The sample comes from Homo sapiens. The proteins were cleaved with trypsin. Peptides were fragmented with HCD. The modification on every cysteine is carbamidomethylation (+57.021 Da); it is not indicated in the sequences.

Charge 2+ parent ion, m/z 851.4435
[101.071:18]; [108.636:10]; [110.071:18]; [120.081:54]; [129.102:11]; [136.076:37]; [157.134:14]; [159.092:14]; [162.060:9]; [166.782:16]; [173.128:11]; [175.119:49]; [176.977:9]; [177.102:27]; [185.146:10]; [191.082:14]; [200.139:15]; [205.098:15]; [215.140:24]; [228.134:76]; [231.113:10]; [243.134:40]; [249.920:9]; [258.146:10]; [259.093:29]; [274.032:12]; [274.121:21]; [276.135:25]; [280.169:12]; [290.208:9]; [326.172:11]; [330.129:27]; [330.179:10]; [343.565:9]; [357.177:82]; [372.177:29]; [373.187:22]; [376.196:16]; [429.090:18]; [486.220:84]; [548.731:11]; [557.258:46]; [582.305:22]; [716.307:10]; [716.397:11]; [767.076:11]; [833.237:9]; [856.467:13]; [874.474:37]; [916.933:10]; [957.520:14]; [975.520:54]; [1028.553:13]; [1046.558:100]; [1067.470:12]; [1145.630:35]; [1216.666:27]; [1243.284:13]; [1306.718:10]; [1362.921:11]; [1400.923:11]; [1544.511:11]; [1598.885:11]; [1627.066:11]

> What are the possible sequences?
[+43.0058]-ALEEAVATGTLNLSNR (0.99)

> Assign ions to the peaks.
175.119 = y1+ +R; 376.196 = y3+ +SN; 874.474 = y8+; 975.520 = y9+ +T; 1046.558 = y10+ +A; 1145.630 = y11+ +V; 1216.666 = y12+ +A; 228.134 = b2+ +[+43.0058]-AL; 357.177 = b3+ +E; 486.220 = b4+ +E; 557.258 = b5+ +A; 856.467 = y8-H2O+; 957.520 = y9-H2O+; 1028.553 = y10-H2O+; 200.139 = a2+; 215.140 = int(TL); 243.134 = int(LE); 259.093 = int(EE); 330.129 = int(EEA); 372.177 = int(LEE)

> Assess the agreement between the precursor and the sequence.
The theoretical value, m/z 851.4419, yields a relative error of +1.8 ppm.

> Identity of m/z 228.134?
Assignment for m/z 228.134: b2+, i.e. the first 2 residues (AL), charge 1+.

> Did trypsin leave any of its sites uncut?
No.

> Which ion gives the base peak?
mz=1046.558; ion=y10+; description=the last 10 residues (ATGTLNLSNR), charge 1+